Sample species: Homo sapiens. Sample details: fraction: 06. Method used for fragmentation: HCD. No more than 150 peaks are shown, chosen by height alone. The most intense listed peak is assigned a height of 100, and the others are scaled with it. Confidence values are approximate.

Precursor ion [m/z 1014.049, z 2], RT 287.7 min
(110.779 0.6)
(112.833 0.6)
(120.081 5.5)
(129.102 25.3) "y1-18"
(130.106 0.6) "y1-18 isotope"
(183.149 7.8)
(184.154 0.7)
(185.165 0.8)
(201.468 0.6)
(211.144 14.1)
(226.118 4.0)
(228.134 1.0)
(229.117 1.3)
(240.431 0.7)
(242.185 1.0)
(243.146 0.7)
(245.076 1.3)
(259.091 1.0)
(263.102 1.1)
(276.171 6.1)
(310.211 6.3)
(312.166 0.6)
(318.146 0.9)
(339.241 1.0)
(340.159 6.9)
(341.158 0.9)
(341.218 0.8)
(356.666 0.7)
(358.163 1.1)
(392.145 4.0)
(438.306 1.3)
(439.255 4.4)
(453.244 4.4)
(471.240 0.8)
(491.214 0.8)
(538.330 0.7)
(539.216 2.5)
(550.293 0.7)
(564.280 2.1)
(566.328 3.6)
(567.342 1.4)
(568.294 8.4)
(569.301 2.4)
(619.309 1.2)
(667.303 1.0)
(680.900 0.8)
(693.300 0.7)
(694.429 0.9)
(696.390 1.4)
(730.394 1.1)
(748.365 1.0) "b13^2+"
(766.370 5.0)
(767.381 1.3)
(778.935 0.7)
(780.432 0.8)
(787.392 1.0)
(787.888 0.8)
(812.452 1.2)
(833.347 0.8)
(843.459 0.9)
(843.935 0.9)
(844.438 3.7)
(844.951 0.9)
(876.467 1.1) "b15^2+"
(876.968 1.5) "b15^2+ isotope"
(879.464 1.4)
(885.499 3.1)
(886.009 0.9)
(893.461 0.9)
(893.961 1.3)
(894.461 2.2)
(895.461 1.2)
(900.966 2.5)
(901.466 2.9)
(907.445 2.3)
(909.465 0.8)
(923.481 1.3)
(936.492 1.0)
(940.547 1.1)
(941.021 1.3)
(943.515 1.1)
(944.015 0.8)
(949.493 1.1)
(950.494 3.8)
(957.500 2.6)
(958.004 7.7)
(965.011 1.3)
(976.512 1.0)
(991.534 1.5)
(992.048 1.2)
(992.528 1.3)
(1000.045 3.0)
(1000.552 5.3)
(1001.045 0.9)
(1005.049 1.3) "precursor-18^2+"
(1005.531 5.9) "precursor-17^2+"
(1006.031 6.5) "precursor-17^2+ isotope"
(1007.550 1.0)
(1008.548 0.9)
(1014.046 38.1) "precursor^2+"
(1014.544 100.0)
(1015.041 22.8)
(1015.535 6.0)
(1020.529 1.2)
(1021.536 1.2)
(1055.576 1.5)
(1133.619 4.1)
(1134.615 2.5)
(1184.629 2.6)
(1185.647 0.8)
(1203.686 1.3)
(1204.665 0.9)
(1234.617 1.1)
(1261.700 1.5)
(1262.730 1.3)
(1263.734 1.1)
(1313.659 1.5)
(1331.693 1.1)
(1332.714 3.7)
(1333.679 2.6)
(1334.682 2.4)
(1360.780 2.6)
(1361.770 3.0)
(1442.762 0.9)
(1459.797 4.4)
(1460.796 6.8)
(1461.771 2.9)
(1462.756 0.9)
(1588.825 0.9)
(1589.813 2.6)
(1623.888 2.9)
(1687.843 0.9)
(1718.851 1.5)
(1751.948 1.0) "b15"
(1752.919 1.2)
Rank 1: [Carbamyl]-APPEEQAKEKKESKKEK - 40%